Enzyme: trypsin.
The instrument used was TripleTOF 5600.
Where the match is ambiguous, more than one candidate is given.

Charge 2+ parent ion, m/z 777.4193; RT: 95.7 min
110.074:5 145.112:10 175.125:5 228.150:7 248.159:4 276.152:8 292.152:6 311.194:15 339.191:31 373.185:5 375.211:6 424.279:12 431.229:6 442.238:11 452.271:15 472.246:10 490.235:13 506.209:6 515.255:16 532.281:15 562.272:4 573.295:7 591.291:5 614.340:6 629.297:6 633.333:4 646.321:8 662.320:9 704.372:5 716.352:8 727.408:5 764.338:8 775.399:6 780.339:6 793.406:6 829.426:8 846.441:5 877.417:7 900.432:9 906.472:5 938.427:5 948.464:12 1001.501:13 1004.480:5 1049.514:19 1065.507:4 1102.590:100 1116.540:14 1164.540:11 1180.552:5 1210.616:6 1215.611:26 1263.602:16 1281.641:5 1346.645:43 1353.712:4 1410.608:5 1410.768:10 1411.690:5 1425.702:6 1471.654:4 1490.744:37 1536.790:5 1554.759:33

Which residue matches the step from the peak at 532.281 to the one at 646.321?
The spacing of 114.040 matches asparagine (N), whose residue mass is 114.043.

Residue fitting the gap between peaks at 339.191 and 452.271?
A difference of 113.080 is observed; it matches leucine or isoleucine (L/I), residue mass 113.084.

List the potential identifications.
(itraq4)-GHLPVIFNPPYR [90%]

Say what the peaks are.
y9: 1102.590
b2: 339.191
y4-NH3: 515.255
b3: 452.271
y4: 532.281
a2: 311.194
a3: 424.279
int(IFNP): 472.246
y5: 646.321
y5-NH3: 629.297
y7: 906.472